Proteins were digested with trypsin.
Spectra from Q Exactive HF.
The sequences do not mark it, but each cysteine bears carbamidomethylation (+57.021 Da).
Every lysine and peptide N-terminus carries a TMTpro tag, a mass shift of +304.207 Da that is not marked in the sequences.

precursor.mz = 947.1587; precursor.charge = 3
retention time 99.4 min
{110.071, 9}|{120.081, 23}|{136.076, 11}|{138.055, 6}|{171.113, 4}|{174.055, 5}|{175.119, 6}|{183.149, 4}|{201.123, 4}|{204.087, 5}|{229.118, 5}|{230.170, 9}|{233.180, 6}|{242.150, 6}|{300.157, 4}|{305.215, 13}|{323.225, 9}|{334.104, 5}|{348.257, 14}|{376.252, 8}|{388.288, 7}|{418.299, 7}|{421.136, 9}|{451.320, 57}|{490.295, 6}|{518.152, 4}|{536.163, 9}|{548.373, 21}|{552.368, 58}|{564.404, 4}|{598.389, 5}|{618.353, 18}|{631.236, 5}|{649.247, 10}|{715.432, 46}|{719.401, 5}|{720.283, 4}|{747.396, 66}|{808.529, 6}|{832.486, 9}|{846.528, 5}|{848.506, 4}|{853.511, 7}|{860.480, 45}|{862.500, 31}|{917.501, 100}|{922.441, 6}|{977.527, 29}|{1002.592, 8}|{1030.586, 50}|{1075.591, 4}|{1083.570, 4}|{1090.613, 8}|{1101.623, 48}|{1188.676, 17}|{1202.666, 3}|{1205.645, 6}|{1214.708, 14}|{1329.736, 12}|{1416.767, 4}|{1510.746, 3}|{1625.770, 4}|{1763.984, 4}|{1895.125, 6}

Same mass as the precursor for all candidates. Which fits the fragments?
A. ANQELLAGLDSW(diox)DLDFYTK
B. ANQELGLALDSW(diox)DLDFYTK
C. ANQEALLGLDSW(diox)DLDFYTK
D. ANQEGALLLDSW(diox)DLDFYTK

B
Compare the matched b and y ions: 18 for A, 20 for B, 17 for C and 17 for D.

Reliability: very likely, 90%
Peak labels: 120.081 = immonium F; 136.076 = immonium Y; 171.113 = int(LG); 201.123 = int(LD-CO); 229.118 = int(LD); 242.150 = int(GLA); 300.157 = int(ELG); 305.215 = tag ion; 334.104 = int(W(diox)D); 348.257 = a1; 376.252 = b1; 421.136 = int(DSW(diox)); 451.320 = y1; 490.295 = b2; 536.163 = int(DSW(diox)D); 552.368 = y2; 618.353 = b3; 715.432 = y3; 719.401 = a4; 747.396 = b4; 832.486 = a5; 860.480 = b5; 862.500 = y4; 917.501 = b6; 977.527 = y5; 1002.592 = a7; 1030.586 = b7; 1090.613 = y6; 1101.623 = b8; 1205.645 = y7; 1214.708 = b9; 1329.736 = b10; 1416.767 = b11; 1510.746 = y9; 1625.770 = y10